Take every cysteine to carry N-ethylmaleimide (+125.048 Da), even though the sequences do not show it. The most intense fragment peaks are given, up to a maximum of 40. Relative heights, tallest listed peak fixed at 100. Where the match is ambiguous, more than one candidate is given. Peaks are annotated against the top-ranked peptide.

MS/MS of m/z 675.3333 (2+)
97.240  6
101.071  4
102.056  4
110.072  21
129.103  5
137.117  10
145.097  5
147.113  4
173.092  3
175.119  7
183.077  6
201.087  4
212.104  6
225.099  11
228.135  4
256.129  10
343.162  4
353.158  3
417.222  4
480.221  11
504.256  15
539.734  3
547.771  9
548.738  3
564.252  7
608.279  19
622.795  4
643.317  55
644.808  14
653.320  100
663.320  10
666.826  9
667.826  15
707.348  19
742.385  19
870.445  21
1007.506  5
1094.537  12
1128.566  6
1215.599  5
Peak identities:
y1	175.119
y3	417.222
y5	643.317
y6	742.385
y7	870.445
y8	1007.506
y8²⁺	504.256
y9	1094.537
y9²⁺	547.771
b2	256.129
b3	343.162
b4	480.221
b5	608.279
b6	707.348
a2	228.135
precursor-NH3²⁺	666.826
internal-SH	225.099
internal-QSH	353.158
Imm-Q	101.071
Imm-E	102.056
Imm-H	110.072
Candidate peptides:
1. (+26)-TQSHQVPEQNR, 0.75

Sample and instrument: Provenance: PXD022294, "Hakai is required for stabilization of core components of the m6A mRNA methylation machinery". Derived from Drosophila melanogaster. Conditions of this sample: strain: S2R+; material: cells; silac mix: Hakai knockdown (heavy) vs lacZ control knockdown (light), forward. Proteins were digested with trypsin. Recorded with HCD fragmentation (instrument: Q Exactive Plus).